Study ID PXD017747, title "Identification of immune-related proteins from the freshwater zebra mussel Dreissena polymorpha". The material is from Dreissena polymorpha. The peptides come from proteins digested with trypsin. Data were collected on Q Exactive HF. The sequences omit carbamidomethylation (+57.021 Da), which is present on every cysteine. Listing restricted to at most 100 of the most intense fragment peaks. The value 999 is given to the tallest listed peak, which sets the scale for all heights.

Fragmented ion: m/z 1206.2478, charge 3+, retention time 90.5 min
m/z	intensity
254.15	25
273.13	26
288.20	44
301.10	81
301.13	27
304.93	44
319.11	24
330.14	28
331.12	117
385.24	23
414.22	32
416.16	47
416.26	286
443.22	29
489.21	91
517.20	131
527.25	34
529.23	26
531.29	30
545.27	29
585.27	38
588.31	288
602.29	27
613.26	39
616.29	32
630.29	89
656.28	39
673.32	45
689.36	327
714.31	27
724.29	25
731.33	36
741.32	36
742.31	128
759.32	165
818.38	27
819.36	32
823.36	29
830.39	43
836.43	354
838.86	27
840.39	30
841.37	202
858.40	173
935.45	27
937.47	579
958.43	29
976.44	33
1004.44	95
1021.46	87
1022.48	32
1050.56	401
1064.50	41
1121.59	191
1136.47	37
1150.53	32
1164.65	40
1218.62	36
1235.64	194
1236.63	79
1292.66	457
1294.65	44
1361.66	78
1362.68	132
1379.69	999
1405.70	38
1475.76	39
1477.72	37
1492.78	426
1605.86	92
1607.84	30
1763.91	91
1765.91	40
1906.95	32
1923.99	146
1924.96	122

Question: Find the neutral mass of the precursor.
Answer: 3615.722 Da, found by subtracting 1.00728 from the m/z and multiplying the difference by 3.

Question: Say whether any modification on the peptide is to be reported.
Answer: Modifications to report: none.

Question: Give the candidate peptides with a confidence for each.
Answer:
1) TDNWLEVYGAETSNICGTLISGNALTFTGDQLR, probability 0.99

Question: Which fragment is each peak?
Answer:
288.20: y2
416.26: y3
531.29: y4
588.31: y5
689.36: y6
836.43: y7
937.47: y8
1050.56: y9
1121.59: y10
1235.64: y11
1292.66: y12
1379.69: y13
1492.78: y14
1605.86: y15
331.12: b3
517.20: b4
630.29: b5
759.32: b6
858.40: b7
1021.46: b8
1218.62: y11-NH3
1475.76: y14-NH3
613.26: b5-NH3
741.32: b6-H2O
742.31: b6-NH3
840.39: b7-H2O
841.37: b7-NH3
1004.44: b8-NH3
489.21: a4
602.29: a5
731.33: a6
273.13: int. NW-CO
301.10: int. CGT-H2O
301.13: int. NW
319.11: int. CGT
330.14: int. SGNA
385.24: int. GTLI
416.16: int. DNW

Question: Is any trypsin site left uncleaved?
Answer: None present.

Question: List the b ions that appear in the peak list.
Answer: b3, b4, b5, b6, b7 and b8.